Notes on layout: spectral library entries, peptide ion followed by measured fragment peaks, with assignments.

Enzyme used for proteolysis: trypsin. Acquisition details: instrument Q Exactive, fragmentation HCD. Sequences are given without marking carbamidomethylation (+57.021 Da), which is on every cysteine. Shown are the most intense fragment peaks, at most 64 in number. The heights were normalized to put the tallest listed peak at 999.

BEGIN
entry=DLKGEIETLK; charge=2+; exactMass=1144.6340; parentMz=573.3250
mz=120.081 abundance=90
mz=129.102 abundance=999 annotation=y1-H2O
mz=130.065 abundance=66
mz=130.086 abundance=129 annotation=y1-NH3
mz=136.076 abundance=44
mz=141.102 abundance=28
mz=147.112 abundance=242 annotation=y1
mz=159.076 abundance=17 annotation=internal GE-CO
mz=175.086 abundance=20
mz=175.119 abundance=38
mz=183.112 abundance=37
mz=187.070 abundance=21 annotation=internal GE
mz=201.123 abundance=409 annotation=a2
mz=215.138 abundance=19 annotation=internal TL
mz=218.149 abundance=22
mz=228.097 abundance=19
mz=229.117 abundance=50 annotation=b2
mz=233.165 abundance=45
mz=242.186 abundance=51 annotation=y2-H2O
mz=243.133 abundance=36 annotation=internal EI
mz=260.196 abundance=75 annotation=y2
mz=290.113 abundance=40
mz=300.155 abundance=44 annotation=internal GEI
mz=301.081 abundance=35
mz=315.165 abundance=25 annotation=internal KGE
mz=318.110 abundance=46
mz=326.170 abundance=23 annotation=internal IET-H2O
mz=344.180 abundance=30 annotation=internal IET
mz=361.244 abundance=90 annotation=y3
mz=401.205 abundance=20
mz=414.233 abundance=17 annotation=b4
mz=428.249 abundance=19 annotation=internal LKGE
mz=429.194 abundance=20 annotation=internal GEIE
mz=450.754 abundance=83 annotation=y8-NH3 2+
mz=454.272 abundance=27
mz=459.268 abundance=250 annotation=y8 2+
mz=472.274 abundance=19 annotation=y4-H2O
mz=490.286 abundance=52 annotation=y4
mz=512.231 abundance=28
mz=515.810 abundance=66 annotation=y9 2+
mz=520.798 abundance=26
mz=530.242 abundance=35
mz=543.273 abundance=34 annotation=b5
mz=557.292 abundance=24
mz=564.806 abundance=27 annotation=p-NH3 2+
mz=565.316 abundance=17
mz=603.373 abundance=75 annotation=y5
mz=604.369 abundance=18
mz=625.320 abundance=29
mz=640.332 abundance=19
mz=656.365 abundance=16 annotation=b6
mz=658.336 abundance=36
mz=732.407 abundance=33 annotation=y6
mz=753.412 abundance=22
mz=771.425 abundance=57 annotation=y7-H2O
mz=772.418 abundance=28
mz=785.403 abundance=17 annotation=b7
mz=789.434 abundance=552 annotation=y7
mz=868.433 abundance=23 annotation=b8-H2O
mz=886.438 abundance=22
mz=896.445 abundance=23
mz=917.528 abundance=145 annotation=y8
mz=1054.514 abundance=16
mz=1141.549 abundance=18
END
Match probability: 99%

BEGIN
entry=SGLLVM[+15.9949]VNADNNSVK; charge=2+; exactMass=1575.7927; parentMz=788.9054
mz=129.102 abundance=54 annotation=y1-H2O
mz=130.086 abundance=40 annotation=y1-NH3
mz=147.113 abundance=86 annotation=y1
mz=166.086 abundance=69
mz=175.119 abundance=31
mz=185.165 abundance=65 annotation=internal LV-CO
mz=207.062 abundance=38
mz=213.123 abundance=65
mz=213.159 abundance=52 annotation=internal LV
mz=219.116 abundance=59 annotation=internal VM[+15.9949]-CO
mz=227.174 abundance=28 annotation=internal LL
mz=230.149 abundance=56 annotation=a3
mz=240.133 abundance=34 annotation=b3-H2O
mz=247.111 abundance=135 annotation=internal VM[+15.9949]
mz=258.144 abundance=999 annotation=b3
mz=284.197 abundance=26 annotation=internal GLL
mz=312.191 abundance=82
mz=326.205 abundance=28
mz=329.217 abundance=33
mz=333.212 abundance=68 annotation=y3
mz=343.232 abundance=149 annotation=a4
mz=353.217 abundance=37 annotation=b4-H2O
mz=357.214 abundance=45
mz=360.194 abundance=82 annotation=internal LVM[+15.9949]
mz=361.152 abundance=33 annotation=internal M[+15.9949]VN
mz=371.228 abundance=357 annotation=b4
mz=405.179 abundance=30
mz=421.169 abundance=29
mz=425.276 abundance=45
mz=442.301 abundance=57 annotation=a5
mz=447.254 abundance=53 annotation=y4
mz=452.286 abundance=37 annotation=b5-H2O
mz=470.293 abundance=99 annotation=b5
mz=500.248 abundance=26
mz=504.246 abundance=28
mz=518.263 abundance=31
mz=544.269 abundance=31 annotation=y5-NH3
mz=553.336 abundance=48 annotation=b6-CH4SO
mz=554.258 abundance=28 annotation=y10 2+
mz=561.298 abundance=174 annotation=y5
mz=571.294 abundance=28
mz=583.249 abundance=27
mz=589.337 abundance=32 annotation=a6
mz=599.318 abundance=54 annotation=b6-H2O
mz=617.331 abundance=44 annotation=b6
mz=676.327 abundance=130 annotation=y6
mz=708.389 abundance=60
mz=747.365 abundance=138 annotation=y7
mz=756.900 abundance=61 annotation=p-CH4SO 2+
mz=844.372 abundance=62 annotation=y8-NH3
mz=861.404 abundance=442 annotation=y8
mz=943.447 abundance=45 annotation=y9-NH3
mz=960.473 abundance=324 annotation=y9
mz=970.485 abundance=33
mz=1016.471 abundance=38
mz=1026.479 abundance=51
mz=1043.505 abundance=333 annotation=y10-CH4SO
mz=1090.491 abundance=36
mz=1107.506 abundance=336 annotation=y10
mz=1125.527 abundance=26
mz=1142.578 abundance=233 annotation=y11-CH4SO
mz=1206.574 abundance=149 annotation=y11
mz=1255.639 abundance=31
mz=1319.660 abundance=36 annotation=y12
END
Match probability: 99%

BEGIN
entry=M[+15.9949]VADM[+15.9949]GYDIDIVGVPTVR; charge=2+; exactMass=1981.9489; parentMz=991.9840
mz=110.072 abundance=52
mz=129.682 abundance=39
mz=133.366 abundance=36
mz=155.118 abundance=125
mz=175.118 abundance=154 annotation=y1
mz=207.914 abundance=68
mz=207.947 abundance=94
mz=207.966 abundance=70
mz=219.115 abundance=398 annotation=a2
mz=246.090 abundance=199
mz=247.112 abundance=192 annotation=b2
mz=254.149 abundance=55 annotation=b3-CH4SO
mz=263.069 abundance=46 annotation=internal DM[+15.9949]
mz=301.861 abundance=77
mz=318.147 abundance=138 annotation=b3
mz=359.174 abundance=76
mz=391.126 abundance=52 annotation=internal ADM[+15.9949]G
mz=433.172 abundance=124 annotation=b4
mz=455.259 abundance=74 annotation=y4-NH3
mz=471.290 abundance=110
mz=472.287 abundance=999 annotation=y4
mz=496.252 abundance=67
mz=571.350 abundance=97 annotation=y5
mz=628.376 abundance=439 annotation=y6
mz=727.444 abundance=285 annotation=y7
mz=753.271 abundance=44
mz=840.525 abundance=195 annotation=y8
mz=927.518 abundance=79
mz=955.553 abundance=283 annotation=y9
mz=959.981 abundance=91 annotation=p-CH4SO 2+
mz=960.238 abundance=41
mz=983.518 abundance=44
mz=1068.630 abundance=159 annotation=y10
mz=1183.665 abundance=273 annotation=y11
mz=1346.736 abundance=67 annotation=y12
mz=1403.747 abundance=208 annotation=y13
mz=1405.716 abundance=58
mz=1486.776 abundance=51 annotation=y14-CH4SO
mz=1601.790 abundance=54
mz=1672.865 abundance=52
END
Match probability: 99%

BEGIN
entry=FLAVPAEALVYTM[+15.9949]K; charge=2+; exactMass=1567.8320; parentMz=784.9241
mz=120.081 abundance=210 annotation=imm(F)
mz=120.090 abundance=14
mz=136.076 abundance=24 annotation=imm(Y)
mz=141.102 abundance=26 annotation=internal PA-CO
mz=143.118 abundance=91 annotation=internal AV-CO
mz=169.097 abundance=64 annotation=internal PA
mz=171.112 abundance=14 annotation=internal AV
mz=185.128 abundance=28 annotation=internal LA
mz=201.087 abundance=17 annotation=internal AE
mz=230.150 abundance=14 annotation=y2-CH4SO
mz=233.164 abundance=420 annotation=a2
mz=239.176 abundance=14
mz=249.160 abundance=12
mz=261.159 abundance=999 annotation=b2
mz=284.198 abundance=40 annotation=internal LAV
mz=287.174 abundance=24
mz=294.148 abundance=31 annotation=y2
mz=298.139 abundance=96 annotation=internal PAE
mz=315.205 abundance=21
mz=318.181 abundance=14
mz=331.196 abundance=16 annotation=y3-CH4SO
mz=332.196 abundance=916 annotation=b3
mz=369.176 abundance=124 annotation=internal PAEA
mz=386.245 abundance=17
mz=395.193 abundance=60 annotation=y3
mz=403.269 abundance=124 annotation=a4
mz=431.263 abundance=24 annotation=b4
mz=454.266 abundance=55
mz=476.251 abundance=11
mz=482.260 abundance=170 annotation=internal PAEAL
mz=494.260 abundance=102 annotation=y4-CH4SO
mz=537.793 abundance=29 annotation=y10-CH4SO 2+
mz=540.249 abundance=29 annotation=y4-H2O
mz=553.335 abundance=46
mz=558.258 abundance=174 annotation=y4
mz=569.792 abundance=46 annotation=y10 2+
mz=581.329 abundance=132 annotation=internal PAEALV
mz=593.331 abundance=49 annotation=y5-CH4SO
mz=631.306 abundance=14
mz=652.372 abundance=12
mz=657.326 abundance=83 annotation=y5
mz=706.412 abundance=40 annotation=y6-CH4SO
mz=716.391 abundance=26
mz=744.389 abundance=68
mz=746.364 abundance=15
mz=770.412 abundance=38 annotation=y6
mz=777.444 abundance=28 annotation=y7-CH4SO
mz=827.427 abundance=21
mz=841.444 abundance=37 annotation=y7
mz=845.442 abundance=34
mz=902.508 abundance=13
mz=906.490 abundance=26 annotation=y8-CH4SO
mz=970.490 abundance=34 annotation=y8
mz=974.472 abundance=12
mz=977.524 abundance=24 annotation=y9-CH4SO
mz=1041.523 abundance=24 annotation=y9
mz=1056.573 abundance=23
mz=1074.582 abundance=361 annotation=y10-CH4SO
mz=1120.562 abundance=16 annotation=y10-H2O
mz=1138.580 abundance=288 annotation=y10
mz=1173.638 abundance=19
mz=1237.645 abundance=11 annotation=y11
mz=1244.674 abundance=30
mz=1308.672 abundance=21 annotation=y12
END
Match probability: 99%